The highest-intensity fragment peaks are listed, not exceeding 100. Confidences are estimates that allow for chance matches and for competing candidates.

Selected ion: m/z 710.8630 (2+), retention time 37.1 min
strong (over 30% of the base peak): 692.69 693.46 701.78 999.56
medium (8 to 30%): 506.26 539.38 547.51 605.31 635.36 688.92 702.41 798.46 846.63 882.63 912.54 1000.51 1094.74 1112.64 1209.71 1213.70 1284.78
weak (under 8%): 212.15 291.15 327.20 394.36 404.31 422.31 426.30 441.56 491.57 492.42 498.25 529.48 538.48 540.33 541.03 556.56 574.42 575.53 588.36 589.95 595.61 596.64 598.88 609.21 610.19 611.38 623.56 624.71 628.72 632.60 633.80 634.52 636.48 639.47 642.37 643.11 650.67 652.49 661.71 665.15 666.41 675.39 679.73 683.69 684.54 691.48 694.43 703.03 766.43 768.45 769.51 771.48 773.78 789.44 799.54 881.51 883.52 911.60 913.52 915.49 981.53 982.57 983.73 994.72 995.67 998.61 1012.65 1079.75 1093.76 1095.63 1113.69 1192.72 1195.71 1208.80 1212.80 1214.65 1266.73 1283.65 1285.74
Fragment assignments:
m/z 394.36: a4
m/z 404.31: b4-H2O
m/z 422.31: b4
m/z 492.42: b5-NH3
m/z 506.26: y4
m/z 605.31: b6-H2O
m/z 623.56: b6
m/z 635.36: y5
m/z 636.48: y5 iso1
m/z 701.78: precursor-H2O++
m/z 768.45: b7-H2O
m/z 798.46: y6
m/z 799.54: y6 iso1
m/z 912.54: y7
m/z 913.52: y7 iso1
m/z 915.49: b8
m/z 981.53: y8-H2O
m/z 998.61: b9-H2O
m/z 999.56: y8
m/z 1000.51: y8 iso1
m/z 1112.64: y9
m/z 1113.69: y9 iso1
m/z 1195.71: y10-H2O
m/z 1213.70: y10
m/z 1214.65: y10 iso1
m/z 1266.73: y11-H2O
m/z 1284.78: y11
m/z 1285.74: y11 iso1
Suggested sequence: K(+8)ATISNYETGYR(+10) (very strong)
Modified residues: a heavy SILAC label on K1 and a heavy SILAC label on R12 | Calculated mass: 1419.7113 Da | Precursor mass error: +0.1 ppm | Protein: Phage cI-like repressor (NWMN_0994, A0A0H3K845) | Species: Staphylococcus aureus | Measured neutral mass: 1419.711 Da

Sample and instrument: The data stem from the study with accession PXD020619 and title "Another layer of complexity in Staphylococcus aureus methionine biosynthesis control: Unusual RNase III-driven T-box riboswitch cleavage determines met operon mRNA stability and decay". The sample analysed here came from Staphylococcus aureus subsp. aureus str. Newman. The digesting enzyme was trypsin. Ion dissociation was performed by CID. Fragment m/z values are accurate only to about 0.5.